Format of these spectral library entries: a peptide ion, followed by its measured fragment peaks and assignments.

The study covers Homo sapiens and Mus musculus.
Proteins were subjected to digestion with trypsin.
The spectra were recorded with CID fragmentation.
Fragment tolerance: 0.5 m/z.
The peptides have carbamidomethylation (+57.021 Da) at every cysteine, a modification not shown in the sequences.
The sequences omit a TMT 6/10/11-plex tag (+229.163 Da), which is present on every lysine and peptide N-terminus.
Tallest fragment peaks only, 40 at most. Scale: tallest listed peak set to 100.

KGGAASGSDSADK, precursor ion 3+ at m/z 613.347
230.17 5
355.93 4
357.05 2
357.94 6
373.01 4
376.10 19 y1
386.57 4
422.25 5 b5 2+
465.89 5 b6 2+
491.19 8 y2
494.16 3 b7 2+
510.24 3
528.14 10
537.50 4
538.37 3
559.99 100
562.08 4 y3
564.79 3
577.37 4
581.39 37
591.16 3
595.48 54 b9 2+
601.07 3
603.46 3
604.60 16
607.30 10 p-H2O 3+
638.57 4
649.31 12 y4
674.31 2 b11 2+
698.29 19
699.67 5
731.70 12 b12 2+
732.30 11
741.13 3
804.85 4
832.59 3
840.69 14
841.87 16
842.97 5
851.21 2 y6
Certainty: high

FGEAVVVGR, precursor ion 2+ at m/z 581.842
175.03 24 y1
215.08 17
230.00 83
314.23 18
349.23 15 a1
365.26 32 y7 2+
377.08 28 b1
393.10 27
430.27 11 y4
529.28 22 y5
560.46 26
561.44 18
562.95 57 b3
563.69 80
569.92 16
572.94 95 p-H2O 2+
575.93 22
600.26 71 y6
601.29 16 y6 M+1
634.30 37 b4
635.24 12 b4 M+1
733.34 100 b5
747.25 14
771.32 90
786.29 88 y8
787.61 31
832.32 96 b6
833.17 46 b6 M+1
860.76 22
931.30 35 b7
933.48 49
934.31 16
988.30 40 b8
989.62 55
1004.42 44
1005.35 89
1006.39 75
1007.30 51
1008.41 61
1009.54 20
Certainty: high

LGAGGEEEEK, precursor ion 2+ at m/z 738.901
230.19 29
315.16 7 a1
376.25 16 y1
400.28 8 b2
471.09 10 b3
505.31 12 y2
542.09 51
543.29 21
630.40 7
634.27 8 y3
660.66 7
684.91 7
707.92 10
712.30 14
714.37 12 b6
715.49 7 b6 M+1
716.33 6
717.07 11
720.75 28
721.47 21
730.14 47 p-H2O 2+
834.42 8
843.29 7 b7
859.66 10
916.32 11
935.29 59
936.40 21
972.54 8 b8
1006.32 15 y7
1101.37 14 b9
1119.28 7
1134.26 25 y9
1135.40 18 y9 M+1
1247.33 100
1248.24 50
1318.35 15
1319.26 18
1320.22 16
1321.27 14
1322.29 18
Certainty: high

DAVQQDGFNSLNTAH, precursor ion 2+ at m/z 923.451
442.04 20 y4
449.14 22
515.08 21 b3
637.34 45
643.21 31 b4
771.08 23 b5
780.46 24
788.54 25
801.67 27
806.46 39
860.17 24
869.48 39
885.44 44
886.51 72
887.45 36
888.44 40
891.47 22
895.19 21
903.03 32 y8
905.34 100
906.37 68
914.73 46
960.50 48 y9
961.43 19 y9 M+1
1062.06 31
1162.63 28
1163.70 26
1185.60 19
1204.25 38 b9
1222.13 29
1386.37 25 b11-H2O
1404.29 35 b11
1405.25 19 b11 M+1
1491.10 20
1501.32 27 y14
1646.40 21
1672.48 18 b14-H2O
1674.06 36
1690.50 53 b14
1691.66 47 b14 M+1
Certainty: high

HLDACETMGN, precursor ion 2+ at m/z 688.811
230.14 6
262.04 19
321.08 4 y3
393.13 7
480.36 5 b2
503.17 6
514.64 4
519.68 100 b7-H2O 2+
528.61 54 b7 2+
529.41 10
556.20 6
571.22 7
580.04 5
585.24 27 b8-H2O 2+
594.05 7
595.02 10 b3
602.19 6
613.90 9 b9-H2O 2+
622.92 54 b9 2+
665.34 5
666.40 12 b4
670.83 18
673.71 4
679.44 18 p-H2O 2+
680.18 46
776.51 5
786.13 6
826.24 5 b5
955.26 17 b6
956.17 5 b6 M+1
1033.35 7
1038.34 5 b7-H2O
1056.28 15 b7
1057.39 5 b7 M+1
1115.35 5
1116.36 28
1117.42 4
1219.57 5
1222.22 4
1223.31 5
Certainty: high